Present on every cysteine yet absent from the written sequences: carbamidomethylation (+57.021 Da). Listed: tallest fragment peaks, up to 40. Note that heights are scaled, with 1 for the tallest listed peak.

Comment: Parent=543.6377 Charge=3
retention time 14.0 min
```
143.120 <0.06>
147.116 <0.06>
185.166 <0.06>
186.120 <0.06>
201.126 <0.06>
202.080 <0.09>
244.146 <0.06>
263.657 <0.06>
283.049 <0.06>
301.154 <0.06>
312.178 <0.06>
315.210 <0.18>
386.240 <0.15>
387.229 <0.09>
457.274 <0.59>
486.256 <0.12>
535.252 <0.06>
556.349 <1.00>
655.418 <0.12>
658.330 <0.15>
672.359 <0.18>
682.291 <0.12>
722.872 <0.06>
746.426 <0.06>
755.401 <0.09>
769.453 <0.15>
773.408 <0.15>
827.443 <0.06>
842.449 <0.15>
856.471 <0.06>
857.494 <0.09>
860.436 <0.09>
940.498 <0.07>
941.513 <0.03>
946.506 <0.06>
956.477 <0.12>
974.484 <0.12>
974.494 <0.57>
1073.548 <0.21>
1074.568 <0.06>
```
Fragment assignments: 386.240 y4 | 457.274 y5 +A | 556.349 y6 +V | 655.418 y7 +V | 769.453 y8 +N | 856.471 y9 +S | 672.359 b6 | 773.408 b7 +T | 860.436 b8 +S | 974.494 b9 +N | 1073.548 b10 +V | 201.126 y2-NH3 | 940.498 y10-NH3 | 755.401 b7-H2O | 842.449 b8-H2O | 956.477 b9-H2O | 315.210 a3 | 202.080 internal SN
ID: SVRDTITSNVVAAPAK
Reliability: probable
Other possibilities: none in contention
Modifications: none; Chemical formula: C69H121N21O24; Calculated monoisotopic mass: 1627.8893 Da; Cleavages seen: 7 of 15; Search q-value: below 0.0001; Neutral mass: 1627.891 Da

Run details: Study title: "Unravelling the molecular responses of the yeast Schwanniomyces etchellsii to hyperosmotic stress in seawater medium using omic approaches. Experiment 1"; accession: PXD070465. Sample details: organism: Schwanniomyces etchellsii; strain: CECT 11406; material: yeast cells. The peptides come from proteins digested with trypsin. Instrument for these spectra: TripleTOF 6600+.